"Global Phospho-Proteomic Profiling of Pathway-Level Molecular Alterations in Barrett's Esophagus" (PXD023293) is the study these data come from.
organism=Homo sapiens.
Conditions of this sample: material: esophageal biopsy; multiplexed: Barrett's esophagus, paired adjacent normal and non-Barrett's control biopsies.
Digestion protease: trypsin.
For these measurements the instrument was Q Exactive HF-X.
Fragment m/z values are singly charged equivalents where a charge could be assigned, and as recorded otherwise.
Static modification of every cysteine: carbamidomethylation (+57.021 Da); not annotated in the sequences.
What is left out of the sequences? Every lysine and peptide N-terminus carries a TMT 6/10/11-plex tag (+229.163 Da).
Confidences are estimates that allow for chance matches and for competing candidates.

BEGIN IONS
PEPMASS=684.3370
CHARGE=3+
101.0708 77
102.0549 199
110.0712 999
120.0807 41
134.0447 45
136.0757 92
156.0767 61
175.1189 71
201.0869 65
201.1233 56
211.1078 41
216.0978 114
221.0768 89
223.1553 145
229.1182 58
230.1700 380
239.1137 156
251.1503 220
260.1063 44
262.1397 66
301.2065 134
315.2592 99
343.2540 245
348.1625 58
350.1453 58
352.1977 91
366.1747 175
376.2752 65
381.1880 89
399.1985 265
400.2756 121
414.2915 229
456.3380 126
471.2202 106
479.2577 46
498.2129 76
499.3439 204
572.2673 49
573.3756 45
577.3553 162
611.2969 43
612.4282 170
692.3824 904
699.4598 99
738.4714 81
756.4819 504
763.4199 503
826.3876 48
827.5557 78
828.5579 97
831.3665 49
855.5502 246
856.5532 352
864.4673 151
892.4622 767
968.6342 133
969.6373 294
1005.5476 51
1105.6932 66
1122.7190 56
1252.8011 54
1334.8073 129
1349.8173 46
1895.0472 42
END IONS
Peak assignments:
- immonium H, 110.0712
- b4, 692.3824
- b6, 892.4622
- b5, 763.4199
- tag ion, 230.1700
- b2, 414.2915
- HI internal, 251.1503
- immonium E, 102.0549
- b3, 577.3553
- TH internal, 239.1137
- a6, 864.4673
- HI-CO internal, 223.1553
- b1, 301.2065
- SQ internal, 216.0978
- y4, 471.2202
- immonium Y, 136.0757
- THI internal, 352.1977
- y2, 221.0768
- immonium Q, 101.0708
- MQTH internal, 498.2129
- AE internal, 201.0869
- LS internal, 201.1233
- b7, 1005.5476
- y5, 572.2673
- y7, 831.3665
- y1, 134.0447
- QM internal, 260.1063
Rank 1: ALYDAELSQMQTHISD
Est. probability: 99%
PTMs: only the fixed ones | Theoretical neutral mass: 2049.9880 Da | Error: +0.6 ppm | Share of listed intensity explained: 57% | Backbone bonds with an ion: 12 of 15 | Specificity: one end was not made by the enzyme | Residues whose order the peaks leave open: S8-Q9, M10-Q11, H13-I14